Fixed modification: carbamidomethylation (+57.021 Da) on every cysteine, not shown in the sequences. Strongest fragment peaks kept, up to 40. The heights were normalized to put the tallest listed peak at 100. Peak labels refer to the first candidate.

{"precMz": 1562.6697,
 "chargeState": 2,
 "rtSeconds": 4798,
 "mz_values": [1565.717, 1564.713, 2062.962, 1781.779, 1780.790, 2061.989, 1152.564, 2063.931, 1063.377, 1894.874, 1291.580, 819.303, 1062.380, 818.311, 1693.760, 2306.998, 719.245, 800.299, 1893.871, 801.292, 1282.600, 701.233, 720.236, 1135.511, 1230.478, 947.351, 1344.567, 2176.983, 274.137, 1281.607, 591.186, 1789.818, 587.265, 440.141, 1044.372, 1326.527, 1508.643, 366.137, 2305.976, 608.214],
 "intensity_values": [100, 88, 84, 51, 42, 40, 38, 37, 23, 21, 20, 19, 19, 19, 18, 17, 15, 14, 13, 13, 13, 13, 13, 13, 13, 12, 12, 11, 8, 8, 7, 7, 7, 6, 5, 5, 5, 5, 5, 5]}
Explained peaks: 274.137 [y3 +PGT], 587.265 [y6 +PSE], 1152.564 [y11], 1281.607 [y12 +E], 1564.713 [y15 +PGE], 1693.760 [y16 +E], 1780.790 [y17 +S], 1893.871 [y18 +L], 2176.983 [y21 +DPA], 591.186 [b6], 719.245 [b7 +Q], 818.311 [b8 +V], 947.351 [b9 +E], 1062.380 [b10 +D], 1230.478 [b12 +PA], 701.233 [b7-H2O], 800.299 [b8-H2O], 801.292 [b8-NH3], 1044.372 [b10-H2O], 1326.527 [b13-NH3], 1063.377 [b10 iso1], 1282.600 [y12 iso1], 1565.717 [y15 iso1], 1781.779 [y17 iso1], 1894.874 [y18 iso1]
Ranked matches:
* DGSSEDQVEDPALSEPGEEPQRPSPSEPGT with an M+1 precursor (85%)
* another sequence or form (15%)
Modifications: none
Formula: C127H195N35O57
Share of listed intensity explained: 67%
Neutral mass: 3123.325 Da (M+1 peak)

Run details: The study covers Macaca mulatta and Rattus norvegicus. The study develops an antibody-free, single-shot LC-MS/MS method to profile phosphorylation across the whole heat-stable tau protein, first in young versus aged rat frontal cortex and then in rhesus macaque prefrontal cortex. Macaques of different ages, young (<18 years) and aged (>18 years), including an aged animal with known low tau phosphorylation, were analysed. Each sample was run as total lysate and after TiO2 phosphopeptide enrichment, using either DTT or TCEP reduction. Sample details: material: dorsolateral prefrontal cortex; time: 25.3 years of age; age group: aged; extract: heat-stable fraction, TiO2 phosphopeptide enrichment. Enzymatic digestion was performed using trypsin. Analysis was carried out on Q Exactive.